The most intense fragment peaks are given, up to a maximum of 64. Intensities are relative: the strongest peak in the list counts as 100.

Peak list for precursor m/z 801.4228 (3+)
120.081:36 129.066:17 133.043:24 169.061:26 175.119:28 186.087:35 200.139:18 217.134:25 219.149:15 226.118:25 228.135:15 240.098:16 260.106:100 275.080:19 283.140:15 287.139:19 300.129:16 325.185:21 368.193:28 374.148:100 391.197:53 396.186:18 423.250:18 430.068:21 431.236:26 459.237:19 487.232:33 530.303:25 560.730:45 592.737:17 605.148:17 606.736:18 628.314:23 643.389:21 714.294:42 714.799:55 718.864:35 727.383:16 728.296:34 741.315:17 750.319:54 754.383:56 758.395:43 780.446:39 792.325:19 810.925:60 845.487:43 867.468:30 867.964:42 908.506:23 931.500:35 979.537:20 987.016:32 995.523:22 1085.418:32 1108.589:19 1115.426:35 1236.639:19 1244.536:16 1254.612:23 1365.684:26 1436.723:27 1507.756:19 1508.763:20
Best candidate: GQGGIQQLLAAEQEAQHIVNAAR
Chance of being right: 99%
Other candidates: n/a
Modified residues: none; Calculated mass: 2401.2462 Da; Explained intensity: 39%; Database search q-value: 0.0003; Precursor neutral mass: 2401.247 Da; Order not shown by the fragments: G1-Q2, N20-A22
Peak assignments:
  175.119 y(1) +R
  431.236 y(4) +NAA
  530.303 y(5) +V
  643.389 y(6) +I
  780.446 y(7) +H
  908.506 y(8) +Q
  979.537 y(9) +A
  1108.589 y(10) +E
  1236.639 y(11) +Q
  1365.684 y(12) +E
  1436.723 y(13) +A
  718.864 y(13)^2+
  1507.756 y(14) +A
  754.383 y(14)^2+
  810.925 y(15)^2+ +L
  867.468 y(16)^2+ +L
  931.500 y(17)^2+ +Q
  995.523 y(18)^2+ +Q
  186.087 b(2) +GQ
  300.129 b(4) +GG
  987.016 y(18)-NH3^2+
  169.061 b(2)-NH3
  396.186 b(5)-NH3
  228.135 internal-GGI
  867.964 y(16)^2+ isotope
  1508.763 y(14) isotope

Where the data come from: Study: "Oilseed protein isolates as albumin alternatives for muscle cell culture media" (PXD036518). Experimental condition: organism: Brassica napus; material: rapeseed protein isolate; extract: alkaline extraction, acid precipitation, soluble at pH 7.2, ultrafiltration 3 kDa. The proteins had been digested by trypsin. Spectra were acquired by HCD fragmentation; the instrument was Orbitrap Exploris 480.